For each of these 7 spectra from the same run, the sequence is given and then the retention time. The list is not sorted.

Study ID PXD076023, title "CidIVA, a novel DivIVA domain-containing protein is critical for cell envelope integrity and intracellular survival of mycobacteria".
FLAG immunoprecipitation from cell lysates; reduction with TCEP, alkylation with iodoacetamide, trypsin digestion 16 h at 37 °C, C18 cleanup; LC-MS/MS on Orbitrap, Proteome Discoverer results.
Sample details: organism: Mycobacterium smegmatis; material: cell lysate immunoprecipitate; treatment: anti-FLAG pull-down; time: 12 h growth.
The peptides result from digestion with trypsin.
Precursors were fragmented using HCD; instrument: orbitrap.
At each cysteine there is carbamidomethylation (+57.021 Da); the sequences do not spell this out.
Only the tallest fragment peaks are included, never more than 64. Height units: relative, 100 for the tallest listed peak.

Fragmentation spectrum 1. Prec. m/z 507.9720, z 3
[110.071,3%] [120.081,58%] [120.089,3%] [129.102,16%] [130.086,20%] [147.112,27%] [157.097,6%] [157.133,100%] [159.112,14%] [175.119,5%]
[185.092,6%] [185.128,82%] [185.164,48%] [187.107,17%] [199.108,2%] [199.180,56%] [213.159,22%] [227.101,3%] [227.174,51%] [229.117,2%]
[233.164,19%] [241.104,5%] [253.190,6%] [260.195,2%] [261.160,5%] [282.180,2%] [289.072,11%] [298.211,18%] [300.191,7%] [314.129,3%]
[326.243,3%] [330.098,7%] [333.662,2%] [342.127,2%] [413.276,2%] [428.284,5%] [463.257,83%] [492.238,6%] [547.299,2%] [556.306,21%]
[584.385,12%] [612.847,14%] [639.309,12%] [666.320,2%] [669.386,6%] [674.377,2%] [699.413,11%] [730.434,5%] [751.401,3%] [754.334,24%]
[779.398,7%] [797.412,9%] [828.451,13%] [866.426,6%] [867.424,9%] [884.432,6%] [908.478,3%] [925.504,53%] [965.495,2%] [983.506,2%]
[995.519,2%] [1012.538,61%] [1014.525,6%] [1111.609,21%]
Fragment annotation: [(147.112, "y1"), (260.195, "y2"), (428.284, "y4"), (584.385, "y5"), (699.413, "y6"), (828.451, "y7"), (925.504, "y8"), (463.257, "y8 2+"), (1012.538, "y9"), (1111.609, "y10"), (556.306, "y10 2+"), (612.847, "y11 2+"), (669.386, "y12 2+"), (185.128, "b2"), (298.211, "b3"), (129.102, "y1-H2O"), (130.086, "y1-NH3"), (908.478, "y8-NH3"), (995.519, "y9-NH3"), (547.299, "y10-H2O 2+"), (157.133, "a2"), (157.097, "int SP-CO"), (159.112, "int VS-CO"), (185.092, "int SP"), (185.164, "int LV-CO"), (187.107, "int VS"), (199.108, "int PE-CO"), (199.180, "int LI-CO"), (213.159, "int LV"), (227.101, "int PE"), (227.174, "int LI"), (282.180, "int PAL"), (300.191, "int LVS"), (326.243, "int ILV"), (342.127, "int PED"), (413.276, "int ILVS"), (666.320, "int PEDRPA")]
Peptide matches:
  ALILVSPEDRPALK 99%
Retention time: 60.1 min

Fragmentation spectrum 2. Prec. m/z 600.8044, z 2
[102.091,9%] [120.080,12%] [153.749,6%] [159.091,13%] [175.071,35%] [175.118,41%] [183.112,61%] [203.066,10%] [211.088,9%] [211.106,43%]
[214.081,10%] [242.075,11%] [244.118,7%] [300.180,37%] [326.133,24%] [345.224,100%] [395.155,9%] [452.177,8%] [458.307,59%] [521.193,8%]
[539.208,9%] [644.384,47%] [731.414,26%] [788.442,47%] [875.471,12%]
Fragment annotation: [(175.118, "y1"), (345.224, "y3"), (458.307, "y4"), (644.384, "y5"), (731.414, "y6"), (788.442, "y7"), (875.471, "y8"), (211.106, "b2"), (326.133, "b3"), (395.155, "b4-H2O"), (452.177, "b5-H2O"), (539.208, "b6-H2O"), (183.112, "a2"), (175.071, "int DS-CO"), (203.066, "int DS"), (159.091, "imm. W")]
Peptide matches:
  [-17.0265]-QVDSGSWLGLR 99%
Retention time: 94.8 min

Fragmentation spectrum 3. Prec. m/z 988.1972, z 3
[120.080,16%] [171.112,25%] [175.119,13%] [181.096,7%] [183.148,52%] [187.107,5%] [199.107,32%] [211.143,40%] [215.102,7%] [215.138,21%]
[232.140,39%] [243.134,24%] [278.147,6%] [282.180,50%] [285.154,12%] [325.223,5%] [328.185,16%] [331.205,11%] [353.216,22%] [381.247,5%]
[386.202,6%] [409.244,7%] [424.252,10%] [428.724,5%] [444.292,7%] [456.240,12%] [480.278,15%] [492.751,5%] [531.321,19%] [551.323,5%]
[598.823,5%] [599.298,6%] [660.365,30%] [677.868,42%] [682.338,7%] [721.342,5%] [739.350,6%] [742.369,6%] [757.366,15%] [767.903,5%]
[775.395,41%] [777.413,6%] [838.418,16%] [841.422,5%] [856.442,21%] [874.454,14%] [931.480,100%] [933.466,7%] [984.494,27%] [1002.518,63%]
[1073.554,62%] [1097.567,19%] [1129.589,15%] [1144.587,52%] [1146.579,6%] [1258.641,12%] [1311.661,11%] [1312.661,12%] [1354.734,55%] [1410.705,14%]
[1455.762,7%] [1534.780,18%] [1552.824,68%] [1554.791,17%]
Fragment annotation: [(175.119, "y1"), (232.140, "y2"), (331.205, "y3"), (444.292, "y4"), (531.321, "y5"), (660.365, "y6"), (775.395, "y7"), (874.454, "y8"), (931.480, "y9"), (1002.518, "y10"), (1073.554, "y11"), (1144.587, "y12"), (1354.734, "y14"), (677.868, "y14 2+"), (1455.762, "y15"), (1552.824, "y16"), (243.134, "b2"), (599.298, "b6"), (757.366, "b8"), (856.442, "b9"), (984.494, "b10"), (1097.567, "b11"), (1311.661, "b13"), (428.724, "y8-H2O 2+"), (492.751, "y10-H2O 2+"), (767.903, "y16-H2O 2+"), (682.338, "b7-H2O"), (739.350, "b8-H2O"), (838.418, "b9-H2O"), (215.138, "a2"), (171.112, "int PT-CO"), (181.096, "int PT-H2O"), (183.148, "int PL-CO"), (187.107, "int VD-CO"), (199.107, "int PT"), (211.143, "int PL"), (215.102, "int VD"), (282.180, "int PLA"), (285.154, "int GVQ"), (328.185, "int LVD"), (353.216, "int PLAA"), (386.202, "int TGVQ"), (409.244, "int PTPL"), (424.252, "int PLAAA"), (456.240, "int QLVD"), (480.278, "int PTPLA"), (1312.661, "b13 isotope")]
Peptide matches:
  ELLDGATGVQLVDVPTPLAAAGVDESLVGR 98%
Retention time: 106.8 min

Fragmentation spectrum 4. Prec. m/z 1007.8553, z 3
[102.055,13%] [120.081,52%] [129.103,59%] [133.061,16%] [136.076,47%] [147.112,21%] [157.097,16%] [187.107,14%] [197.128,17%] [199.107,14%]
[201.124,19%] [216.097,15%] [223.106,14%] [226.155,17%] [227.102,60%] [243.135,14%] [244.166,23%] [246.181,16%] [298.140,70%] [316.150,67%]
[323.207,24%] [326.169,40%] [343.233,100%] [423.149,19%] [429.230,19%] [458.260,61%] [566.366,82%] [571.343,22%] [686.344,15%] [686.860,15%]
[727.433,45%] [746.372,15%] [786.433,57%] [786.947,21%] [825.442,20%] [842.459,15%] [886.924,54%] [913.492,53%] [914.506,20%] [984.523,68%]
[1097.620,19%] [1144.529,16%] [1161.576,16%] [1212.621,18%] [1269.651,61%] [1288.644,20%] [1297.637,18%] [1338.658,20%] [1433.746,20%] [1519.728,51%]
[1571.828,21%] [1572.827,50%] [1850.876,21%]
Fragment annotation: [(147.112, "y1"), (246.181, "y2"), (343.233, "y3"), (458.260, "y4"), (571.343, "y5"), (727.433, "y7"), (842.459, "y8"), (913.492, "y9"), (984.523, "y10"), (1097.620, "y11"), (1269.651, "y13"), (187.107, "b2"), (316.150, "b3"), (429.230, "b4"), (1288.644, "b13"), (129.103, "y1-H2O"), (825.442, "y8-NH3"), (298.140, "b3-H2O"), (686.344, "b14-H2O 2+"), (1571.828, "b16-H2O"), (157.097, "int GV"), (197.128, "int PV"), (201.124, "int LS"), (216.097, "int NT"), (243.135, "int EL"), (326.169, "int IDP"), (423.149, "int SYGD"), (102.055, "imm. E"), (136.076, "imm. Y")]
Peptide matches:
  VSELPAGHGLNVNTLSYGDLAADGVIDPVK 99%
Retention time: 90.4 min

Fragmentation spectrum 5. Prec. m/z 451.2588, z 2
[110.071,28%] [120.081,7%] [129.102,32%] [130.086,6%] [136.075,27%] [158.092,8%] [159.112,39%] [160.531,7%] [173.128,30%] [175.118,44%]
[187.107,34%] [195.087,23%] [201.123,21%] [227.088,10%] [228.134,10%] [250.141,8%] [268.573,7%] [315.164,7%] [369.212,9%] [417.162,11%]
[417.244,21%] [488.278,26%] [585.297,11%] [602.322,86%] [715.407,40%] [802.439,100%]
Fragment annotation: [(175.118, "y1"), (417.244, "y3"), (488.278, "y4"), (602.322, "y5"), (715.407, "y6"), (802.439, "y7"), (187.107, "b2"), (158.092, "y1-NH3"), (585.297, "y5-NH3"), (159.112, "a2"), (173.128, "int SL-CO"), (201.123, "int SL"), (228.134, "int LN"), (315.164, "int SLN")]
Peptide matches:
  VSLNALER 99%
Retention time: 40.6 min

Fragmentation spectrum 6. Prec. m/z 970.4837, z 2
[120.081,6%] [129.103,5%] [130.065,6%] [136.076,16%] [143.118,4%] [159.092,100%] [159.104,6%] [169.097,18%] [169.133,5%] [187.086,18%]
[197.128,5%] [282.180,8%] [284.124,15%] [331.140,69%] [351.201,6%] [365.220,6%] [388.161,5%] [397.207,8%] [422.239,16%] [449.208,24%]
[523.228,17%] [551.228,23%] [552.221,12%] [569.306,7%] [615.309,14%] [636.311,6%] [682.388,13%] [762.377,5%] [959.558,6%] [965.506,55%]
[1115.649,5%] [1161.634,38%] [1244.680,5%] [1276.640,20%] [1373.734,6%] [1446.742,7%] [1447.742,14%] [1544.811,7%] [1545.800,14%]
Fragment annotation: [(351.201, "y3"), (422.239, "y4"), (569.306, "y5"), (682.388, "y6"), (965.506, "y9"), (1161.634, "y11"), (1276.640, "y12"), (1446.742, "y14"), (331.140, "b3"), (551.228, "b5"), (129.103, "y1-H2O"), (523.228, "a5"), (169.097, "int PA"), (169.133, "int PV-CO"), (197.128, "int PV"), (284.124, "int PAD"), (365.220, "int PVPA"), (397.207, "int PADL"), (615.309, "int PADLFA"), (120.081, "imm. F"), (136.076, "imm. Y"), (159.092, "imm. W")]
Peptide matches:
  SGWYGIDPVPADLFAFGK 99%
Retention time: 107.0 min

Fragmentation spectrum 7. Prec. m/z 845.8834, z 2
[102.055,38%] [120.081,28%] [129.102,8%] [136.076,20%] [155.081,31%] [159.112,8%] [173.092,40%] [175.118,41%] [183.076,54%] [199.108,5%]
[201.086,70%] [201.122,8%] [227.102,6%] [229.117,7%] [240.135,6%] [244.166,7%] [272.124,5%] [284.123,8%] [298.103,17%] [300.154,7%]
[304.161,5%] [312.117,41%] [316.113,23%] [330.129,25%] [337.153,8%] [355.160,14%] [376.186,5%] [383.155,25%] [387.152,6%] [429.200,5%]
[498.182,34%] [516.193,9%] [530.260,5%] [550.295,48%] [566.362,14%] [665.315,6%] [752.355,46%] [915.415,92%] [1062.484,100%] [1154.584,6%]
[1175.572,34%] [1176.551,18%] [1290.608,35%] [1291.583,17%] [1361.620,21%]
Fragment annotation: [(175.118, "y1"), (304.161, "y2"), (550.295, "y4"), (665.315, "y5"), (752.355, "y6"), (915.415, "y7"), (1062.484, "y8"), (1175.572, "y9"), (1290.608, "y10"), (1361.620, "y11"), (201.086, "b2"), (330.129, "b3"), (516.193, "b5"), (183.076, "b2-H2O"), (312.117, "b3-H2O"), (383.155, "b4-H2O"), (498.182, "b5-H2O"), (102.055, "a1"), (173.092, "a2"), (201.122, "int DL-CO"), (229.117, "int DL"), (272.124, "int AEA"), (298.103, "int EAD-H2O"), (300.154, "int ADL"), (316.113, "int EAD"), (376.186, "int DLF"), (387.152, "int AEAD"), (429.200, "int EADL"), (120.081, "imm. F"), (136.076, "imm. Y")]
Peptide matches:
  EAEADLFYSDFVER 99%
Retention time: 89.9 min